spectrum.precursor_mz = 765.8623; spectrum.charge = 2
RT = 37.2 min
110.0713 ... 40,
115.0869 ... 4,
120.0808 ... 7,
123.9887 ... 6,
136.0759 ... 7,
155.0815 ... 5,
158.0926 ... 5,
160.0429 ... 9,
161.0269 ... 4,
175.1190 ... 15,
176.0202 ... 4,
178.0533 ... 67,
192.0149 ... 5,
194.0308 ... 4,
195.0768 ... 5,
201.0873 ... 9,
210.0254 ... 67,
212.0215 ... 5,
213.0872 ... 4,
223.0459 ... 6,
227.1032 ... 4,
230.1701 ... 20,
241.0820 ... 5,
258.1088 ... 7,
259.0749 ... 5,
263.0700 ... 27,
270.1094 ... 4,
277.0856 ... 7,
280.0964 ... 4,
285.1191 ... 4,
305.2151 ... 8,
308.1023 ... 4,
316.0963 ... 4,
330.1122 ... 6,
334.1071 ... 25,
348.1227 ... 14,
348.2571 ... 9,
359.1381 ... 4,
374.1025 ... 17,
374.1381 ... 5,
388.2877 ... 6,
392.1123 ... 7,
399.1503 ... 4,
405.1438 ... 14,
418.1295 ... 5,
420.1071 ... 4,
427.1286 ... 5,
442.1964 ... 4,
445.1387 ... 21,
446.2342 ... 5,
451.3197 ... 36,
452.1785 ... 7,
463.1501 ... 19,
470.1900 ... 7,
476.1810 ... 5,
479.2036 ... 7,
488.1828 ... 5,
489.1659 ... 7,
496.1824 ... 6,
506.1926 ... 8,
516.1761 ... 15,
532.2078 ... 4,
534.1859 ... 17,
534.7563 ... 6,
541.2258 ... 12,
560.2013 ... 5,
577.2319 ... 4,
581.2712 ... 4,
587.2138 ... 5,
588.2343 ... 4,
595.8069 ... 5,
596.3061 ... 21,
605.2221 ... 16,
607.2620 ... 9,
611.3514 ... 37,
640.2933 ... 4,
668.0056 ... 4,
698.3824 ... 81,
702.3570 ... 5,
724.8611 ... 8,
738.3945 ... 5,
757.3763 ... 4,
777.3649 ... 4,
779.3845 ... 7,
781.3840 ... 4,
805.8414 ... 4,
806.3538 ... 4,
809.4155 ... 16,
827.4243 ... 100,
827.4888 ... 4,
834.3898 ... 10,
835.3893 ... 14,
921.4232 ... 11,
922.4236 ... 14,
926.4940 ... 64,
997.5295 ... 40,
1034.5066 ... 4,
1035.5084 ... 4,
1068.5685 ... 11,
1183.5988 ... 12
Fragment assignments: 201.09 [b2], 258.11 [DAA internal], 259.07 [EM[+15.9949]-H2O internal], 263.07 [M[+15.9949]D internal], 277.09 [EM[+15.9949] internal], 305.22 [tag ion], 330.11 [b3-H2O], 334.11 [M[+15.9949]DA internal], 348.12 [b3], 374.10 [EM[+15.9949]D-H2O internal], 392.11 [EM[+15.9949]D internal], 399.15 [b4-CH4SO], 405.14 [M[+15.9949]DAA internal], 445.14 [b4-H2O], 451.32 [y1], 463.15 [b4], 470.19 [b5-CH4SO], 476.18 [VESC[+57.0215] internal], 506.19 [a5], 516.18 [b5-H2O], 534.19 [b5], 541.23 [b6-CH4SO], 577.23 [a6], 587.21 [b6-H2O], 605.22 [b6], 611.35 [y2], 640.29 [b7-CH4SO], 698.38 [y3], 809.42 [y4-H2O], 827.42 [y4], 926.49 [y5], 997.53 [y6], 1068.57 [y7], 1183.60 [y8]
First choice: AEM[+15.9949]DAAVESC[+57.0215]K[+304.2071] [0.99]
Formula: C55[13C]7H104N14[15N]2O24S2
Error: +4.8 ppm
Share of listed intensity explained: 55%
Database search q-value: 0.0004
Source protein: Methylmalonate-semialdehyde/malonate-semialdehyde dehydrogenase [acylating], mitochondrial (Aldh6a1, Q9EQ20)
Precursor neutral mass: 1529.710 Da
Order not fixed by the main ion series: A1-E2

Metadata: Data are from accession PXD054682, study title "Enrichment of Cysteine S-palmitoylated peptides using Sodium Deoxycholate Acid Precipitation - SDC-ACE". Organisms in this study: Acyrthosiphon pisum and Mus musculus. Sample conditions: material: tissue membrane protein fraction (pooled TMT mix of six tissues); tmt channels: kidney, heart, brain, liver, brown adipose tissue, white adipose tissue (2 replicates each), tissue mixture; extract: SDC-ACE enriched de-palmitoylated peptides; method: TMTpro labelling, high pH RP fractionation, Orbitrap Exploris 480, HCD; fraction: high pH fraction 05. Peptides were generated by digestion with trypsin. Fragmentation | HCD.